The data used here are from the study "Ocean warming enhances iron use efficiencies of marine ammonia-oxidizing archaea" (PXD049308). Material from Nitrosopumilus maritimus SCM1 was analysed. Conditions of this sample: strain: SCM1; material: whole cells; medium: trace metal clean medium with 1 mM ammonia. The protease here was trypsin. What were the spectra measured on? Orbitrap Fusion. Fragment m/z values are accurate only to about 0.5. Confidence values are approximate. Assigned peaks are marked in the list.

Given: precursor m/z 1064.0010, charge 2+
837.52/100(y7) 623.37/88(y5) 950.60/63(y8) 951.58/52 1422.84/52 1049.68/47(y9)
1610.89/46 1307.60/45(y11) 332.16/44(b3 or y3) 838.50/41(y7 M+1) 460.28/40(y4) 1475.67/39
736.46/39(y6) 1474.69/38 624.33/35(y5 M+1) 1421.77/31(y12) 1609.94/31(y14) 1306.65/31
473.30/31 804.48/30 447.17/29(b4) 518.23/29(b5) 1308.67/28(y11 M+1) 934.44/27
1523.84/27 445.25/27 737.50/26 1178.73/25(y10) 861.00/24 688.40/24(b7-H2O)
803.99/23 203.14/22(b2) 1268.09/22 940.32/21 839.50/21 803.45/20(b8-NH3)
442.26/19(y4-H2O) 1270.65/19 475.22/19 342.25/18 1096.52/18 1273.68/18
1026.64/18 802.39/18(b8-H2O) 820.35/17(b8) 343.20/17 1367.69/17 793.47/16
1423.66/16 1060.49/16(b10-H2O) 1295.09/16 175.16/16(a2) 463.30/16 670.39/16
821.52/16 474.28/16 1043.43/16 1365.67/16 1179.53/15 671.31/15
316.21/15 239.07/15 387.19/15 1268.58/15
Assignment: MAEDASTNEEVITLYQGQK
Confidence: very high, 99%
Modified residues: none
Elemental formula: C89H143N23O35S
Error: +1.7 ppm
Explained intensity: 49%
Bonds covered: 12 of 18
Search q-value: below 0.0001
Taxon: Nitrosopumilus maritimus
Precursor neutral mass: 2125.987 Da
Order taken from the database: M1-A2, E3-D4, S6-T7, Q16-K19